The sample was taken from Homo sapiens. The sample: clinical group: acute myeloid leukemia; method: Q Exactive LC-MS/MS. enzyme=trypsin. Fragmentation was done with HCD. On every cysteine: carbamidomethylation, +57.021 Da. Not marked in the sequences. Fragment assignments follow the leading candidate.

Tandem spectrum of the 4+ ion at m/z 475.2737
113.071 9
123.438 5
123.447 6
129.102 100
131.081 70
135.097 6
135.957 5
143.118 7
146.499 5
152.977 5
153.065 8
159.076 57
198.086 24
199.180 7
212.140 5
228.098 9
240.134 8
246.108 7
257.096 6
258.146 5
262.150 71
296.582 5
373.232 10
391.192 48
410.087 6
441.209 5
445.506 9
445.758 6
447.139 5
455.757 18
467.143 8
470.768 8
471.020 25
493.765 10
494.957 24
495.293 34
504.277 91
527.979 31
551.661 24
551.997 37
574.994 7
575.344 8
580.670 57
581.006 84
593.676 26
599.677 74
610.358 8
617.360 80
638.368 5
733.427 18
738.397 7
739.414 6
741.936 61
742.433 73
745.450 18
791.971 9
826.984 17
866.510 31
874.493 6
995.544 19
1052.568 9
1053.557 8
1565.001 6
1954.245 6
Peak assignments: 262.150: y2, 391.192: y3, 504.277: y4, 617.360: y5, 745.450: y6, 373.232: y6^2+, 874.493: y7, 741.936: y12^2+, 494.957: y12^3+, 527.979: y13^3+, 826.984: y14^2+, 551.661: y14^3+, 580.670: y15^3+, 599.677: y16^3+, 159.076: b2, 246.108: b3, 733.427: y12-NH3^2+, 228.098: b3-H2O, 131.081: a2, 470.768: precursor-H2O^4+, 471.020: precursor-NH3^4+, 240.134: internal-EK-H2O, 258.146: internal-EK, 495.293: y12^3+ M+1, 551.997: y14^3+ M+1, 581.006: y15^3+ M+1, 742.433: y12^2+ M+1
Putative peptide: TGSAVPRELLEKLIESR
Estimated probability: 99%
Modified residues: none
Molecular formula: C82H144N24O27
Theoretical neutral mass: 1897.0633 Da
From protein: Thimet oligopeptidase (THOP1, P52888)
Protein's organism: Homo sapiens
Precursor neutral mass: 1897.066 Da
Order not fixed by the main ion series: P6-L10, S16-R17